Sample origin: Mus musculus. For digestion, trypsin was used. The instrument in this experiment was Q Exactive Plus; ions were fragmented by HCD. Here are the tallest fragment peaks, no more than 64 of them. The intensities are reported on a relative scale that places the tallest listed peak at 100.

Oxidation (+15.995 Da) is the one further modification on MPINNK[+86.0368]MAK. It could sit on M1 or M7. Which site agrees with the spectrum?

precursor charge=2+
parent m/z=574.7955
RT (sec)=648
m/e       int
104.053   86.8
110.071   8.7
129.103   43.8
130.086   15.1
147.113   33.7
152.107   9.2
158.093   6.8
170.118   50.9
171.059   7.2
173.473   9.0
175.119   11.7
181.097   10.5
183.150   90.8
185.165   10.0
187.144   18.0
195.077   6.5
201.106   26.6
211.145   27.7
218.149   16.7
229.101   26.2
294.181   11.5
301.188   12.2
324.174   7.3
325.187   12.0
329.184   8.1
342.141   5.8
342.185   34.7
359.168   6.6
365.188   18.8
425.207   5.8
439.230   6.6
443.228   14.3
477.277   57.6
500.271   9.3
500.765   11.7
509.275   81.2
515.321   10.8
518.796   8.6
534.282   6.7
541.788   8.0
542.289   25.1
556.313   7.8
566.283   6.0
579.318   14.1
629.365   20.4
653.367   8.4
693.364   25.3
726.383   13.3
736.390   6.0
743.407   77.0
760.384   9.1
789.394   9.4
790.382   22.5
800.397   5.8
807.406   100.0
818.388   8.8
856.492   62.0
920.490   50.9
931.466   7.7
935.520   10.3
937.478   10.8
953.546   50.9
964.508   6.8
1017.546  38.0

The modification lies on M7, hence MPINNK[+86.0368]M[+15.9949]AK. The ions y8^2 at 509.275, y6 at 807.406 and y7 at 920.490 fit M7 and not M1.

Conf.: 90%
Peak labels:
147.113: y1
218.149: y2
365.188: y3
579.318: y4
693.364: y5
807.406: y6
920.490: y7
1017.546: y8
509.275: y8^2
229.101: b2
342.185: b3
129.103: y1-18
130.086: y1-17
301.188: y3-64
515.321: y4-64
629.365: y5-64
743.407: y6-64
790.382: y6-17
856.492: y7-64
953.546: y8-64
477.277: y8-64^2
500.765: y8-17^2
324.174: b3-18
201.106: a2
566.283: p-17^2
183.150: int. PI-28
211.145: int. PI
325.187: int. PIN
329.184: int. NK[+86.0368]
439.230: int. PINN
443.228: int. NNK[+86.0368]
556.313: int. INNK[+86.0368]
653.367: int. PINNK[+86.0368]
800.397: int. PINNK[+86.0368]M[+15.9949]
104.053: immonium M